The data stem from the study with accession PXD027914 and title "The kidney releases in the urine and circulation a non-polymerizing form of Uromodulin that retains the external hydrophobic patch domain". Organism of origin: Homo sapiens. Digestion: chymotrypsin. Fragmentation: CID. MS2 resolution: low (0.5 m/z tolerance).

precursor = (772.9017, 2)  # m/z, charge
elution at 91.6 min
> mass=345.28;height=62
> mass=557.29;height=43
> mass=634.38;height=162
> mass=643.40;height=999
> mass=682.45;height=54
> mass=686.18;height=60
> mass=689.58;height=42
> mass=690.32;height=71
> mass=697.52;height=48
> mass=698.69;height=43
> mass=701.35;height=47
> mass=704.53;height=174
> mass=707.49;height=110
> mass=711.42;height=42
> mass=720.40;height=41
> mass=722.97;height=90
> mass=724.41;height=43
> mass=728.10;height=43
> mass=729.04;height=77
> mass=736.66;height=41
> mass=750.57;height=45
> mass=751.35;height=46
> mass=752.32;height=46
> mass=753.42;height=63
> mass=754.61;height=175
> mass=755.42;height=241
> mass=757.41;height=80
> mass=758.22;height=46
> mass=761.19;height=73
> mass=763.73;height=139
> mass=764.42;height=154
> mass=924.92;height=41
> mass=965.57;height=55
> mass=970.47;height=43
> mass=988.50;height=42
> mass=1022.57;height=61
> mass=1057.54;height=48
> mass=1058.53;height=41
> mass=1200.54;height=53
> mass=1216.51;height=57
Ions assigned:
ion	m/z
y3	345.28
y5	557.29
y12(2+)	643.40
b13(2+)	707.49
y7	753.42
precursor-H2O(2+)	763.73
y9	965.57
b9-H2O	970.47
b9	988.50
y10	1022.57
b11	1200.54
Proposed sequence: EEYTGPDPVLVGRL (very strong, 99%)
Modifications: none | Elemental formula: C69H109N17O23 | Theoretical neutral mass: 1543.7882 Da | Precursor mass error: +0.4 ppm | Matched intensity: 44% | From protein: Cadherin-11 (CDH11, P55287) | Position in protein: 64-77 | Protein's organism: Homo sapiens | Residues whose order the peaks leave open: Y3-T4, P6-D7, P8-V9, L10-V11, G12-R13